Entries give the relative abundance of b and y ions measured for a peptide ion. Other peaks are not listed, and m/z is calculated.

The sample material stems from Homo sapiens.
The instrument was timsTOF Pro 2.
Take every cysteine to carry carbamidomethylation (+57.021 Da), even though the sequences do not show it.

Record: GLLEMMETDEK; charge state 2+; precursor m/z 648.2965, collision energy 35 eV
276.155/675 (y(2));
284.197/943 (b(3));
391.182/490 (y(3));
413.239/516 (b(4));
492.230/768 (y(4));
544.280/454 (b(5));
621.273/1000 (y(5));
752.313/938 (y(6));
804.363/407 (b(7));
883.354/552 (y(7));
1012.396/253 (y(8));
1125.480/160 (y(9))

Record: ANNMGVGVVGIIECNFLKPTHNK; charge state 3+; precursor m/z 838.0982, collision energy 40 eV
300.130/480 (b(3));
398.215/308 (y(3));
488.192/1000 (b(5));
596.315/316 (y(5));
644.282/492 (b(7));
750.885/296 (y(12)(2+));
835.938/340 (y(14)(2+));
837.494/220 (y(7));
885.472/428 (y(15)(2+));
935.006/588 (y(16)(2+));
963.517/364 (y(17)(2+));
1041.562/308 (y(19)(2+));
1098.605/148 (y(9));
1258.636/220 (y(10))

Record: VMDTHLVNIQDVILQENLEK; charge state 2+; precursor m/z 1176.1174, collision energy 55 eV
584.250/200 (b(5));
632.325/600 (y(5));
697.334/391 (b(6));
760.384/652 (y(6));
796.402/1000 (b(7));
986.552/609 (y(8));
1085.620/870 (y(9));
1266.615/278 (b(11));
1365.683/426 (b(12))

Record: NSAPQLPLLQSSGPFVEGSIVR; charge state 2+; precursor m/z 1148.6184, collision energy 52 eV
498.231/835 (b(5));
531.325/436 (y(5));
611.315/580 (b(6));
660.367/782 (y(6));
708.367/335 (b(7));
759.436/431 (y(7));
821.452/585 (b(8));
934.536/521 (b(9));
1003.557/255 (y(9));
1060.579/346 (y(10));
1062.594/255 (b(10));
1147.611/426 (y(11));
1149.626/1000 (b(11));
1234.643/537 (y(12));
1293.680/213 (b(13));
1362.701/192 (y(13));
1588.869/388 (y(15));
1685.922/388 (y(16))

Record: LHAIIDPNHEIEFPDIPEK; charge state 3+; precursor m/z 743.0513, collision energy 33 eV
251.150/445 (b(2));
322.187/742 (b(3));
373.208/87 (y(3));
435.271/424 (b(4));
486.292/668 (y(4));
601.319/39 (y(5));
627.336/332 (b(11)(2+));
663.382/406 (b(6));
677.338/389 (y(11)(2+));
691.857/773 (b(12)(2+));
698.372/363 (y(6));
782.886/1000 (y(13)(2+));
845.440/175 (y(7));
871.431/681 (b(15)(2+));
874.478/240 (b(8));
896.941/515 (y(15)(2+));
953.483/974 (y(16)(2+));
974.483/157 (y(8));
989.002/751 (y(17)(2+));
1087.567/201 (y(9))

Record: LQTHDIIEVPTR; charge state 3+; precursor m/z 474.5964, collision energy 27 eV
357.711/297 (y(6)(2+));
373.219/826 (y(3));
472.288/1000 (y(4));
480.257/248 (b(4));
540.296/245 (y(9)(2+));
590.820/326 (y(10)(2+));
595.283/400 (b(5));
601.330/735 (y(5));
654.849/258 (y(11)(2+));
708.367/948 (b(6));
714.414/458 (y(6));
821.452/184 (b(7));
827.499/419 (y(7));
942.525/458 (y(8));
950.494/90 (b(8));
1079.584/258 (y(9))

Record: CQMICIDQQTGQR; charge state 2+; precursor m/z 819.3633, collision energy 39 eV
289.096/687 (b(2));
420.137/791 (b(3));
461.247/634 (y(4));
533.221/798 (b(4));
589.305/1000 (y(5));
693.252/381 (b(5));
717.364/978 (y(6));
832.391/552 (y(7));
945.475/261 (y(8));
1105.505/776 (y(9));
1218.590/530 (y(10));
1349.630/463 (y(11))

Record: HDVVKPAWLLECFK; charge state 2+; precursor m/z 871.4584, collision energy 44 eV
253.093/622 (b(2));
352.162/943 (b(3));
451.230/1000 (b(4));
454.212/266 (y(3));
579.325/695 (b(5));
583.254/537 (y(4));
696.339/565 (y(5));
747.415/469 (b(7));
809.423/463 (y(6));
933.494/396 (b(8));
1046.578/610 (b(9));
1159.662/345 (b(10));
1163.592/328 (y(9));
1291.687/469 (y(10));
1390.755/198 (y(11));
1595.804/175 (b(13))

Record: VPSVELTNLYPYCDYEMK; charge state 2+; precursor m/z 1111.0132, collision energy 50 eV
278.153/495 (y(2));
284.160/889 (b(3));
383.229/399 (b(4));
407.196/541 (y(3));
512.271/1000 (b(5));
570.259/308 (y(4));
625.356/404 (b(6));
685.286/444 (y(5));
726.403/247 (b(7));
840.446/359 (b(8));
845.317/778 (y(6));
953.530/444 (b(9));
1008.380/313 (y(7));
1105.433/687 (y(8));
1116.594/990 (b(10));
1268.496/237 (y(9));
1381.580/167 (y(10));
1495.623/91 (y(11));
1596.671/232 (y(12))

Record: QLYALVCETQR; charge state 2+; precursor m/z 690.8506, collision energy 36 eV
404.225/449 (y(3));
476.250/439 (b(4));
533.268/384 (y(4));
693.298/1000 (y(5));
792.367/763 (y(6));
848.433/364 (b(7));
905.451/318 (y(7));
976.488/338 (y(8));
1139.551/328 (y(9))

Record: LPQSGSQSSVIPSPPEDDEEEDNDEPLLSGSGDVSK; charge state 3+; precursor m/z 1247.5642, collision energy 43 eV
333.213/510 (y(3));
483.256/439 (b(5));
505.262/796 (y(5));
530.288/618 (y(11)(2+));
649.315/369 (y(7));
698.347/644 (b(7));
736.347/465 (y(8));
849.431/76 (y(9));
895.900/630 (y(17)(2+));
971.479/312 (b(10));
1059.568/732 (y(11));
1084.563/1000 (b(11));
1181.616/350 (b(12));
1237.022/427 (y(23)(2+));
1268.648/229 (b(13));
1303.638/548 (y(13));
1329.065/420 (y(25)(2+));
1385.607/490 (y(26)(2+))

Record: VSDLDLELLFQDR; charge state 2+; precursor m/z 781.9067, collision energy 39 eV
290.146/777 (y(2));
418.204/416 (y(3));
530.246/346 (b(5));
565.273/629 (y(4));
643.330/332 (b(6));
678.357/233 (y(5));
772.372/480 (b(7));
791.441/416 (y(6));
885.456/262 (b(8));
920.484/1000 (y(7));
1033.568/248 (y(8));
1148.595/574 (y(9));
1261.679/490 (y(10))

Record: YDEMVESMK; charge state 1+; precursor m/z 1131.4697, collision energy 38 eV
408.140/808 (b(3));
494.228/375 (y(4));
539.181/1000 (b(4));
593.296/558 (y(5));
767.292/558 (b(6));
853.379/183 (y(7));
854.324/508 (b(7))

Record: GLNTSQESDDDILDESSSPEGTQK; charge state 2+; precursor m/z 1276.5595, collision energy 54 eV
433.241/930 (y(4));
601.294/739 (b(6));
659.336/648 (y(6));
746.368/338 (y(7));
833.400/423 (y(8));
920.432/296 (y(9));
1049.475/303 (y(10));
1277.586/1000 (y(12))